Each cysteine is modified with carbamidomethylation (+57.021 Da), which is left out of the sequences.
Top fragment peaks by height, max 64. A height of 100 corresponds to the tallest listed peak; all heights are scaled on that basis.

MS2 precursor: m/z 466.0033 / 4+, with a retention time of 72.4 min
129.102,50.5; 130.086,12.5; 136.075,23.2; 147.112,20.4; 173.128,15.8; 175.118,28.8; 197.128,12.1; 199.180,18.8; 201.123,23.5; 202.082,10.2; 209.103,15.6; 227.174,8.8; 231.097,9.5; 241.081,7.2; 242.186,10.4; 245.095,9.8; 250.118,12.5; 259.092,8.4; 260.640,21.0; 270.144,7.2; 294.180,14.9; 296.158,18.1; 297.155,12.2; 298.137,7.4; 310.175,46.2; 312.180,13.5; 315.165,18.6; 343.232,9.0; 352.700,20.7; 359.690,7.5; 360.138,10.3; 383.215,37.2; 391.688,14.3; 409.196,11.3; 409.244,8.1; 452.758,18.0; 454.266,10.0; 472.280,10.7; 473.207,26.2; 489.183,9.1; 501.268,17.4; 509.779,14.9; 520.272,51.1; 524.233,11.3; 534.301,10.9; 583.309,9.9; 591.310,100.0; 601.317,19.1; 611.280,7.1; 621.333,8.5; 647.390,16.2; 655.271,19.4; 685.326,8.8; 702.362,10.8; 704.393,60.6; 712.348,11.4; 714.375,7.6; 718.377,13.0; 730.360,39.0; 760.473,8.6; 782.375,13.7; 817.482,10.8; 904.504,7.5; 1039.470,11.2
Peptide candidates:
1) KLTEEELNSLIAHAHR	99%
Theoretical neutral mass: 1859.9854 Da; Precursor mass error: -0.7 ppm; Share of listed intensity explained: 63%; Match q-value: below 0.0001; Protein's organism: Mytilus edulis; Precursor neutral mass: 1859.984 Da; Stretches of unproven order: K1-L2
Peak identities: [(173.128, "internal-SL-CO"), (175.118, "y1"), (199.180, "internal-LI-CO"), (201.123, "internal-SL"), (202.082, "internal-NS"), (209.103, "internal-AH"), (227.174, "internal-LI"), (231.097, "internal-TE"), (241.081, "internal-EE-H2O"), (242.186, "b2"), (259.092, "internal-EE"), (260.640, "y4^2"), (296.158, "y5^2"), (297.155, "internal-LNS-H2O"), (312.180, "y2"), (315.165, "internal-LNS"), (343.232, "b3"), (352.700, "y6^2"), (360.138, "internal-TEE"), (383.215, "y3"), (409.244, "y7^2"), (452.758, "y8^2"), (454.266, "b4-H2O"), (489.183, "internal-TEEE"), (501.268, "y9-NH3^2"), (509.779, "y9^2"), (520.272, "y4"), (583.309, "b5-H2O"), (591.310, "y5"), (601.317, "b5"), (702.362, "a6"), (704.393, "y6"), (712.348, "b6-H2O"), (730.360, "b6"), (817.482, "y7"), (904.504, "y8")]

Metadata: Sample species: Mytilus edulis. Conditions of this sample: material: digestive gland mitochondria; extract: phosphoprotein enrichment; treatment: hypoxia-reoxygenation (10 min anoxia, 15 min reoxygenation). Proteolytic enzyme: trypsin. The experiment used Q Exactive as its mass spectrometer.